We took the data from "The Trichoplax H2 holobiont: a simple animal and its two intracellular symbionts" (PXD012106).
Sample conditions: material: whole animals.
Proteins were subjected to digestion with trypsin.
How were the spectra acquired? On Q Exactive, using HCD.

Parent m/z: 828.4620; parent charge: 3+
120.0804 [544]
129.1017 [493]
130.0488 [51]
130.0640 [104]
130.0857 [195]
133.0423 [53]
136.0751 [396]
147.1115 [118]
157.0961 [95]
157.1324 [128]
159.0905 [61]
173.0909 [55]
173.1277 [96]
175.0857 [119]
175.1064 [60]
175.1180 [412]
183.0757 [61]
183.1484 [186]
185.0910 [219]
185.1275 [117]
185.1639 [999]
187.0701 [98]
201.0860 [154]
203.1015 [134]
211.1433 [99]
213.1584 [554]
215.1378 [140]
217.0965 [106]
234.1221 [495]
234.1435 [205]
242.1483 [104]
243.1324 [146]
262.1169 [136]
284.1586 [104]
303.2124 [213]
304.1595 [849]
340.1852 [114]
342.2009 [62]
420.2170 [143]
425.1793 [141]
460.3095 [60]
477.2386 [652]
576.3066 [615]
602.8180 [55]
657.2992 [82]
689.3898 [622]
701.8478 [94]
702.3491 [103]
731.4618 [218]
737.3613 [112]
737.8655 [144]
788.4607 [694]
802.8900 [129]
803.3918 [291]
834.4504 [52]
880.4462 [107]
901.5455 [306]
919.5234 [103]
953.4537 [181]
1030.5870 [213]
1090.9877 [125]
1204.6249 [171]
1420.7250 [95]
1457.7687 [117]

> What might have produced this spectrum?
VLEDAELKKGEIQEIVLVGGSTR, probability 99%

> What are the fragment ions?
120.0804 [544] unassigned
129.1017 [493] unassigned
130.0488 [51] unassigned
130.0640 [104] unassigned
130.0857 [195] unassigned
133.0423 [53] unassigned
136.0751 [396] unassigned
147.1115 [118] unassigned
157.0961 [95] unassigned
157.1324 [128] unassigned
159.0905 [61] unassigned
173.0909 [55] unassigned
173.1277 [96] unassigned
175.0857 [119] unassigned
175.1064 [60] unassigned
175.1180 [412] y1
183.0757 [61] unassigned
183.1484 [186] unassigned
185.0910 [219] unassigned
185.1275 [117] unassigned
185.1639 [999] a2
187.0701 [98] unassigned
201.0860 [154] unassigned
203.1015 [134] unassigned
211.1433 [99] unassigned
213.1584 [554] b2
215.1378 [140] unassigned
217.0965 [106] unassigned
234.1221 [495] unassigned
234.1435 [205] unassigned
242.1483 [104] unassigned
243.1324 [146] unassigned
262.1169 [136] unassigned
284.1586 [104] unassigned
303.2124 [213] unassigned
304.1595 [849] unassigned
340.1852 [114] unassigned
342.2009 [62] b3
420.2170 [143] y4
425.1793 [141] unassigned
460.3095 [60] unassigned
477.2386 [652] y5
576.3066 [615] y6
602.8180 [55] unassigned
657.2992 [82] b6
689.3898 [622] y7
701.8478 [94] unassigned
702.3491 [103] unassigned
731.4618 [218] unassigned
737.3613 [112] unassigned
737.8655 [144] unassigned
788.4607 [694] y8
802.8900 [129] unassigned
803.3918 [291] unassigned
834.4504 [52] unassigned
880.4462 [107] unassigned
901.5455 [306] y9
919.5234 [103] unassigned
953.4537 [181] unassigned
1030.5870 [213] y10
1090.9877 [125] unassigned
1204.6249 [171] unassigned
1420.7250 [95] unassigned
1457.7687 [117] unassigned

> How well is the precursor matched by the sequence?
m/z calculated: 828.4620. Resulting error: 0.0 ppm.